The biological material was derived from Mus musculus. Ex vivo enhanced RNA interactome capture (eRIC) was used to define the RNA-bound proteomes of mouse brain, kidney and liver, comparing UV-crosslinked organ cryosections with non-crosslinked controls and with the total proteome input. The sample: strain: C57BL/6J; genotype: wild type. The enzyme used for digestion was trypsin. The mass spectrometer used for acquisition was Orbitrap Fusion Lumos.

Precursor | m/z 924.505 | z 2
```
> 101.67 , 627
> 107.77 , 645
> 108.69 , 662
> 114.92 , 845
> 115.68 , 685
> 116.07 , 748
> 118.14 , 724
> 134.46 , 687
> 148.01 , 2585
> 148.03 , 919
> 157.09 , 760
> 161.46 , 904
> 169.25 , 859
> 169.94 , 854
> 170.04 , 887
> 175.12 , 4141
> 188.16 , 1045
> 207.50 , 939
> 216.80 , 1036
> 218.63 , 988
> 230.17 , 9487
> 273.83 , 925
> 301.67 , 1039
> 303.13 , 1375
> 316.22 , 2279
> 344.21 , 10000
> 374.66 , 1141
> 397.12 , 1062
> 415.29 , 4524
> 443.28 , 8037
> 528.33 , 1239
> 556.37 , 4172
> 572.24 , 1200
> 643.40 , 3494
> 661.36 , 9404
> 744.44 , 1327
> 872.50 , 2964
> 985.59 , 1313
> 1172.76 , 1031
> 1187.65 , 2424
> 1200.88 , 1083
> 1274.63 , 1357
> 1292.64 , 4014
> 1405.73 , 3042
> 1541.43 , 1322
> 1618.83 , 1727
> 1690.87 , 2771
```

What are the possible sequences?
(+229.16)-NVLSTQLSDASQSLR (99%)

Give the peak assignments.
b1: 344.21
cleaved tag: 230.17
y6: 661.36
b2: 443.28
a2: 415.29
b3: 556.37
y1: 175.12
y12: 1292.64
b4: 643.40
y13: 1405.73
b6: 872.50
b9: 1187.65
a1: 316.22
int. SQS: 303.13
y12-18: 1274.63
b5: 744.44
b7: 985.59

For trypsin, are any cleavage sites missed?
No.